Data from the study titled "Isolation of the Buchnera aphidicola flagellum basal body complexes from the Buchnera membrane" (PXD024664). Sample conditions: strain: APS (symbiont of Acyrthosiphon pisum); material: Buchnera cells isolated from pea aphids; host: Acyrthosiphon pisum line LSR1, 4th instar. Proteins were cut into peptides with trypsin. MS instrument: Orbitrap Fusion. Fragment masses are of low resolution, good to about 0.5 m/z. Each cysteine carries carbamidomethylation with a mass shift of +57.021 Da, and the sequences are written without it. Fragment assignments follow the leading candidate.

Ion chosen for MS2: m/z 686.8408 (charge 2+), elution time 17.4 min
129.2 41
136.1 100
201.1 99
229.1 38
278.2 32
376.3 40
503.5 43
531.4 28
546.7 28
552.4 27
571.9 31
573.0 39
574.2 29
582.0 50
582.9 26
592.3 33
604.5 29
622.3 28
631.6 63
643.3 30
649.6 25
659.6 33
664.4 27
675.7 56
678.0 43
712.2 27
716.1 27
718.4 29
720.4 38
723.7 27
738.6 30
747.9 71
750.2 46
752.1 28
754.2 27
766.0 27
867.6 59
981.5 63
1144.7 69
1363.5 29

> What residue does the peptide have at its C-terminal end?
Lysine, i.e. K.

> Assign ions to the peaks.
{"376.3": "y(3)", "592.3": "y(5)", "720.4": "y(6)", "867.6": "y(7)", "981.5": "y(8)", "1144.7": "y(9)", "573.0": "y(9)^2", "622.3": "y(10)^2", "229.1": "b(2)", "129.2": "y(1)-H2O", "201.1": "a(2)", "678.0": "p-H2O^2", "136.1": "Imm-Y"}

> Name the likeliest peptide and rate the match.
EVYNFQSETKK, 99%

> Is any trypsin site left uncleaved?
1 left uncut: after K10.

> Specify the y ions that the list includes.
y3, y5, y6, y7, y8, y9 and y10.

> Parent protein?
Chaperone protein HtpG (htpG, P57555), residues 7 to 17.

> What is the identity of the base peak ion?
The identity of the m/z 136.1 peak is Imm-Y: the immonium ion of tyrosine.